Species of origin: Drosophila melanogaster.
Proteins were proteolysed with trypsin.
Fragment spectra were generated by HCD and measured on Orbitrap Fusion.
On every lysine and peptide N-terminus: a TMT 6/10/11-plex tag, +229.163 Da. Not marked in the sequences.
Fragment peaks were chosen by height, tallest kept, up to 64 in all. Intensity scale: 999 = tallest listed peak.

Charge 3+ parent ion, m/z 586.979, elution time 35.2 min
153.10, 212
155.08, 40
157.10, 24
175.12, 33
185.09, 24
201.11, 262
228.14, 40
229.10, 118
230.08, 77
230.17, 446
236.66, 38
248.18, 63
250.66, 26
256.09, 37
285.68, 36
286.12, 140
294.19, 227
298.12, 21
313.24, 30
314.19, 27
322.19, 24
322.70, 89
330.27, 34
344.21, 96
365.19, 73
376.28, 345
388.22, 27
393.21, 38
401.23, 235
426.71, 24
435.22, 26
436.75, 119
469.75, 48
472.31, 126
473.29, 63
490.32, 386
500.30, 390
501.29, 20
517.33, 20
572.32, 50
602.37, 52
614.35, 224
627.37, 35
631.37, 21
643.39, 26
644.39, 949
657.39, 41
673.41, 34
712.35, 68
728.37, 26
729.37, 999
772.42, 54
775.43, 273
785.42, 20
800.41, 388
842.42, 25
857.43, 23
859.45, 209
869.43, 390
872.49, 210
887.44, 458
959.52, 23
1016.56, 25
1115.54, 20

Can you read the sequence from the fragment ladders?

The precursor appears at m/z 586.979 with charge 3+; its neutral mass is 1757.915 Da.

y-ion ladder, read starting at the C-terminus, from H2O plus a proton (19.018):
y1 376.28: +357.26 = K(+229.16)
y2 490.32: +114.04 = N
y4 644.39: +154.07 = a gap consistent with G + P
y5 775.43: +131.04 = M
y6 872.49: +97.06 = P
y7 959.52: +87.03 = S
Final y -> MH+: 799.40 = an open gap

Start at 1.007 (a proton) and follow the b series from the N-terminus:
b1 344.21: +343.20 = N with the terminal +229.16
b2 401.23: +57.02 = G
b3 500.30: +99.07 = V
b4 614.35: +114.05 = N
b5 729.37: +115.02 = D
b6 800.41: +71.04 = A
b7 887.44: +87.03 = S
b9 1115.54: +228.10 = a gap consistent with D + L/I, or E + V, or M + P, or N + N

What the steps support is NGVNDASPM[154.07 Da]NK; they leave the rest open.

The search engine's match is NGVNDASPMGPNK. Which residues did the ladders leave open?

Gap 154.07 -> GP (154.074)
Total: 1757.914 Da calculated, 1757.915 Da from the precursor.

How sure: very strong, 99%
Interpreted peaks: [(155.08, "GP internal"), (157.10, "GV internal"), (185.09, "SP internal"), (201.11, "PM-CO internal"), (229.10, "PM internal"), (230.08, "ND internal"), (230.17, "cleaved tag"), (285.68, "y3-NH3 2+"), (286.12, "PMG internal"), (294.19, "y3 2+"), (314.19, "y4-NH3 2+"), (322.70, "y4 2+"), (344.21, "b1"), (376.28, "y1"), (388.22, "y5 2+"), (401.23, "b2"), (436.75, "y6 2+"), (472.31, "a3"), (473.29, "y2-NH3"), (490.32, "y2"), (500.30, "b3"), (614.35, "b4"), (627.37, "y4-NH3"), (644.39, "y4"), (712.35, "b5-NH3"), (729.37, "b5"), (772.42, "a6"), (775.43, "y5"), (800.41, "b6"), (859.45, "a7"), (869.43, "b7-H2O"), (872.49, "y6"), (887.44, "b7"), (959.52, "y7"), (1115.54, "b9")]